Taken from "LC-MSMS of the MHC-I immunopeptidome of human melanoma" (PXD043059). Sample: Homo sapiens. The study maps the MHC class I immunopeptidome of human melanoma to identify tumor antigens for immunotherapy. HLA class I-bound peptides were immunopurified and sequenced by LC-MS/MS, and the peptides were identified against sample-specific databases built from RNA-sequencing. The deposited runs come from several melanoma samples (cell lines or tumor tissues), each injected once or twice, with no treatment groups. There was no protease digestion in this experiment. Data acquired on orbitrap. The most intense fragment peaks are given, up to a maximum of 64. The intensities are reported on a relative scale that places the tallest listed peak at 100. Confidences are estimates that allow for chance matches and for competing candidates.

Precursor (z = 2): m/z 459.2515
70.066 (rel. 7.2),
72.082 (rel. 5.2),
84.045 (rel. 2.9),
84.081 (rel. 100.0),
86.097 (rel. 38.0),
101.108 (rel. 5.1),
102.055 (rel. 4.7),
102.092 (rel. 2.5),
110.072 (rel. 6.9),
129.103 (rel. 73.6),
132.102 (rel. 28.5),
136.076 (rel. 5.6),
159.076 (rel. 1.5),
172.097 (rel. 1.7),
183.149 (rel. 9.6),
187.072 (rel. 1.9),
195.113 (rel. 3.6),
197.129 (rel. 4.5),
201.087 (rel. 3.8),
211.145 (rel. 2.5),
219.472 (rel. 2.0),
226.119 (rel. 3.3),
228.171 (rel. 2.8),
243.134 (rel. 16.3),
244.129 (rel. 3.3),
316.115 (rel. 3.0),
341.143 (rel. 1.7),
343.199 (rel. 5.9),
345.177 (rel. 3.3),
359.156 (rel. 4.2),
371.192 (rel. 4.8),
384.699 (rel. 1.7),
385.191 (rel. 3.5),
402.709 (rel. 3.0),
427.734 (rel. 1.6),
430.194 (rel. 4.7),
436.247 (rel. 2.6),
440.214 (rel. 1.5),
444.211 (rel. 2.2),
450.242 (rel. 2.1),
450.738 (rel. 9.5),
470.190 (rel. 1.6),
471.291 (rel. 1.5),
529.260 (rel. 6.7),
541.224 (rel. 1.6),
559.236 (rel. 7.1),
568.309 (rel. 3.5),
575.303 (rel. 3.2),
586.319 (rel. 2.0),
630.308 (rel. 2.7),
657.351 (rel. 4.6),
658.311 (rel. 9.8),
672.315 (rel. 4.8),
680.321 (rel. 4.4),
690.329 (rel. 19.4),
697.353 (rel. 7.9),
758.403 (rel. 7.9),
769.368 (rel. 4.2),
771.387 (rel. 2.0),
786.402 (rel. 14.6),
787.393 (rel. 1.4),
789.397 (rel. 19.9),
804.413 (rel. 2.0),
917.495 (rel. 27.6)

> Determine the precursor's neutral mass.
That works out to 916.488 Da: (m/z − 1.00728) × 2.

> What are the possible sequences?
  KVDKDAEL, probability 0.99

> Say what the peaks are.
72.08 (V immonium), 84.05 (E-H2O immonium), 84.08 (K-NH3 immonium), 86.10 (L/I immonium), 101.11 (a1), 102.06 (E immonium), 132.10 (y1), 211.15 (b2-NH3), 228.17 (b2), 243.13 (y2-H2O), 316.12 (DAE internal), 343.20 (b3), 359.16 (DKD internal), 384.70 (b7-H2O++), 385.19 (b7-NH3++), 430.19 (DKDA internal), 444.21 (KDAE internal), 450.24 (parent-H2O++), 450.74 (parent-NH3++), 471.29 (b4), 568.31 (b5-H2O), 575.30 (y5), 586.32 (b5), 657.35 (b6), 672.32 (y6-H2O), 690.33 (y6), 758.40 (a7), 769.37 (b7-NH3), 771.39 (y7-H2O), 786.40 (b7), 789.40 (y7), 917.50 (parent)